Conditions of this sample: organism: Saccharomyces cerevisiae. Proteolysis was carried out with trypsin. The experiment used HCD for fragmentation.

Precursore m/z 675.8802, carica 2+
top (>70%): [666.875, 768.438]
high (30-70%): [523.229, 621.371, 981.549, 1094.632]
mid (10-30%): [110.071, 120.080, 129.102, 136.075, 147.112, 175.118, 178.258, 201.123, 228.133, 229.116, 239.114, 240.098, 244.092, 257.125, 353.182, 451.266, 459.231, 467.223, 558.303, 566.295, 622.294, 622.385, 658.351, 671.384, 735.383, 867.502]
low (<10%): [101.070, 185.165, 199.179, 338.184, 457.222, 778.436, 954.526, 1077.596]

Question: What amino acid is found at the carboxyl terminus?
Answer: Residue: arginine (R).

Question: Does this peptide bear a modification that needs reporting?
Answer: No reportable modification.

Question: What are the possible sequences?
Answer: QQLNVFGIIYR (99%)

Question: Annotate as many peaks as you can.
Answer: 101.07 a1; 120.08 imm(F); 136.08 imm(Y); 175.12 y1; 228.13 internal LN; 239.11 b2-H2O; 240.10 b2-NH3; 257.13 b2; 338.18 y2; 353.18 b3-NH3; 451.27 y3; 467.22 b4-NH3; 566.30 b5-NH3; 621.37 y5; 666.88 p-H2O²⁺; 768.44 y6; 867.50 y7; 981.55 y8; 1077.60 y9-NH3; 1094.63 y9